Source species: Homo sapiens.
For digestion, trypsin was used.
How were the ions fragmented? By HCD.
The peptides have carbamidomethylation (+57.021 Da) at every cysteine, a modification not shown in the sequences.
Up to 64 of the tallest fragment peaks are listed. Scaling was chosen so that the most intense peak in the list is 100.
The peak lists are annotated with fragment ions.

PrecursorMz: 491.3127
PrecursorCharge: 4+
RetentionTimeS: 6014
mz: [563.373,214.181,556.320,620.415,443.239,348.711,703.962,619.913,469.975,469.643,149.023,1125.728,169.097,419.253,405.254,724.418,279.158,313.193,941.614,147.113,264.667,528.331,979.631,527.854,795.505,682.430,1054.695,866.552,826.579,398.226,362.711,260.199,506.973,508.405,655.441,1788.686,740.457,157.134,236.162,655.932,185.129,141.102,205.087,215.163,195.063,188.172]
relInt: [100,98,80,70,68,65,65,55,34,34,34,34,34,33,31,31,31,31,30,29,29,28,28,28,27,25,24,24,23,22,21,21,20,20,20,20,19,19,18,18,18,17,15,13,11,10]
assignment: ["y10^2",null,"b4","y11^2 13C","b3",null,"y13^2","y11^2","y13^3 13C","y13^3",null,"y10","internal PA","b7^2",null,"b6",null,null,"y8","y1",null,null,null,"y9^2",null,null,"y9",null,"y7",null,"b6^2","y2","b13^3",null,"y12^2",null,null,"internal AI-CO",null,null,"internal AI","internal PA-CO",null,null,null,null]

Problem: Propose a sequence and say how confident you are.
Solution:
#1 [Carbamyl]-DRKLPAIALDLLRLALK, probability 0.99

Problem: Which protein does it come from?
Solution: Myb-binding protein 1A (MYBBP1A, Q9BQG0), residues 261 to 277.